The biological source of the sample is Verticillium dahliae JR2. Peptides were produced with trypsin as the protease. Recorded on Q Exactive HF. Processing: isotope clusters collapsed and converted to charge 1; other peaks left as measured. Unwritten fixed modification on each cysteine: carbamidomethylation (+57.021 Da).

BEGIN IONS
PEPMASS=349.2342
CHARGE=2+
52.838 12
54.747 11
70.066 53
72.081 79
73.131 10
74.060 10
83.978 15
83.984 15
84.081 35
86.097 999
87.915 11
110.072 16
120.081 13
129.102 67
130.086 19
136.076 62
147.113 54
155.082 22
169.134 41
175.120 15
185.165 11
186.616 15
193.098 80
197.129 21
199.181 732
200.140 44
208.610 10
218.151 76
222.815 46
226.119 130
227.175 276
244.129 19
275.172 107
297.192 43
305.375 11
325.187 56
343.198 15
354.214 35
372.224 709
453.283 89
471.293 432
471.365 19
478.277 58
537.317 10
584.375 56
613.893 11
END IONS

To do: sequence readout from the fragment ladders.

The precursor appears at m/z 349.2342 with charge 2+; its neutral mass is 696.454 Da.

y ladder (C-terminus first), start = water + proton (19.018):
y1 147.113: +128.095 = K
y2 218.151: +71.038 = A
y3 275.172: +57.021 = G
y4 372.224: +97.052 = P
y5 471.293: +99.069 = V
y6 584.375: +113.082 = L/I
Whole peptide (MH+) minus the last y ion: 113.09 = L/I

The peptide LIVPGAK is the match, with a theoretical mass of 696.453 Da. Caveat: nothing in these steps tells L from I.

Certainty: 0.99
Interpreted peaks:
immonium L/I: 86.097
a2: 199.181
y4: 372.224
y5: 471.293
b2: 227.175
internal PGA: 226.119
y3: 275.172
immonium V: 72.081
y2: 218.151
y1-H2O: 129.102
internal VPGA: 325.187
y6: 584.375
y1: 147.113
immonium P: 70.066
y2-H2O: 200.140
internal VP-CO: 169.134
immonium K-NH3: 84.081
y4-H2O: 354.214
internal PG: 155.082
internal VP: 197.129
y1-NH3: 130.086
y4(2+): 186.616